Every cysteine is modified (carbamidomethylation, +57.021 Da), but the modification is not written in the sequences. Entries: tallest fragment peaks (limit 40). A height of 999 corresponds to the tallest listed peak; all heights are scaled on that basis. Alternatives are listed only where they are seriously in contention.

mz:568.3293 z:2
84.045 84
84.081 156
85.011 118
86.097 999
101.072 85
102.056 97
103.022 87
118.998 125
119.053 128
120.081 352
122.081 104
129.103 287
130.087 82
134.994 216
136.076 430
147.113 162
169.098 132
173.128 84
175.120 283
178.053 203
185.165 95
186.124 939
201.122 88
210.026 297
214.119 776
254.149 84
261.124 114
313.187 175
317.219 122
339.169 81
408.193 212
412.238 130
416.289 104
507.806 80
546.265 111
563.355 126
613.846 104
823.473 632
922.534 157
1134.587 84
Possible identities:
  NVVPYFVGLK (confidence 99%)
Formula: C56H86N12O13; Error: +0.3 ppm; Share of listed intensity explained: 68%; Cleavages seen: 6 of 9; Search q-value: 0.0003; Protein match: Recyclin-1 (RCY1, P39531); Protein positions: 764-773; Species: Saccharomyces cerevisiae; Measured neutral mass: 1134.644 Da
Peak assignments: 147.113 -> y1, 317.219 -> y3, 416.289 -> y4, 563.355 -> y5, 823.473 -> y7, 412.238 -> y7²⁺, 922.534 -> y8, 214.119 -> b2, 313.187 -> b3, 129.103 -> y1-H2O, 130.087 -> y1-NH3, 186.124 -> a2, 261.124 -> internal PY, 408.193 -> internal PYF, 84.081 -> imm. K-NH3, 86.097 -> imm. L/I, 120.081 -> imm. F, 136.076 -> imm. Y

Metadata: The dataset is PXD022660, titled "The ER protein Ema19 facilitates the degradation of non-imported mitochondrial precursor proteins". Species in the dataset: Chlamydomonas reinhardtii and Saccharomyces cerevisiae. Sample conditions: material: cell lysate; medium: full medium with 2% glucose; extract: GFP-Trap co-immunoprecipitation, on-bead tryptic digest. Proteins were digested with trypsin. Instrument = Q Exactive HF. Processing: isotope clusters collapsed and converted to charge 1; other peaks left as measured.